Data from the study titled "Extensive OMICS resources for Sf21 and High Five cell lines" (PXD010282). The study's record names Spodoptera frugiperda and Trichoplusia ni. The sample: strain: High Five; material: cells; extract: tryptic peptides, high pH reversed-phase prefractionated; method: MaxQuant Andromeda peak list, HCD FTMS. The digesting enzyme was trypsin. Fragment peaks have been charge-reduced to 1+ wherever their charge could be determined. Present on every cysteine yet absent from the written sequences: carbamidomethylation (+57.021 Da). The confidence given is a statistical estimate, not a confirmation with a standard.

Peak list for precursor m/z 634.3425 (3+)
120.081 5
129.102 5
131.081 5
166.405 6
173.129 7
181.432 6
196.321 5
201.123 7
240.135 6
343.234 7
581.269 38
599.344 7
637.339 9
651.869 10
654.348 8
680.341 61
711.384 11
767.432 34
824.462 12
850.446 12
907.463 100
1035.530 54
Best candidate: LSGILDPAVQGGIVNYER - fairly high, 90%
Modified residues: none
Formula: C84H137N23O27
Calculated mass: 1900.0054 Da
Mass error: +0.1 ppm
Intensity explained: 78%
Bond coverage: 8 of 17
Protein match: Dedicator of cytokinesis protein 1 isoform X1 (LOC113495489, A0A7E5VP45)
Organism: Trichoplusia ni
Stretches of unproven order: L1-S2, G3-D6, P7-A8, G12-I13, N15-R18
Labelled peaks:
907.46,y8
680.34,y5
1035.53,y9
581.27,y4
767.43,b8
850.45,y7
173.13,a2
201.12,b2
599.34,b6
240.14,b3-H2O